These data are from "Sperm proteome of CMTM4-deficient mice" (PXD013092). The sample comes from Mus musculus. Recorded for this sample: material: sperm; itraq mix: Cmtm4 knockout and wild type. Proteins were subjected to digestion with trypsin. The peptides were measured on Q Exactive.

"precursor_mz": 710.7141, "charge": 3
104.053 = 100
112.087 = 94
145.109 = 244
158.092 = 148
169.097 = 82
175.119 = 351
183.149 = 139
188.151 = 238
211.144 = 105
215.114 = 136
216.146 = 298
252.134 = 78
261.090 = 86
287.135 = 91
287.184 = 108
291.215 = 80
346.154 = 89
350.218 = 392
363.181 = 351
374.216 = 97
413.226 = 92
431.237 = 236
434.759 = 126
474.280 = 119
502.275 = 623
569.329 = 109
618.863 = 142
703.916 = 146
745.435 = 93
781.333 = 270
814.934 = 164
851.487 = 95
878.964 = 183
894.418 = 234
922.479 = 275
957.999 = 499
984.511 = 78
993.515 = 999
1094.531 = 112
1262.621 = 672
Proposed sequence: [iTRAQ4plex]-AASGAPLRPATVLGTMEMGR, 0.99
Precursor error: -0.1 ppm
Matched intensity: 81%
Bonds covered: 13 of 19
Explained peaks: 104.053 Imm-M, 112.087 Imm-R-NH3, 145.109 tag ion, 158.092 y1-NH3, 169.097 int AP, 175.119 y1, 183.149 int PL-CO, 188.151 a1, 211.144 int PL, 215.114 y2-NH3, 216.146 b1, 261.090 int ME, 287.135 int ASGA, 287.184 b2, 346.154 y3-NH3, 363.181 y3, 374.216 b3, 413.226 b4-H2O, 431.237 b4, 434.759 b8++, 474.280 b9-H2O++, 502.275 b5, 569.329 b11++, 618.863 b12++, 703.916 b14++, 745.435 b15-H2O++, 781.333 y7, 814.934 y15++, 851.487 b8-NH3, 878.964 y17++, 894.418 y8, 922.479 y18++, 957.999 y19++, 1094.531 y10, 1262.621 y12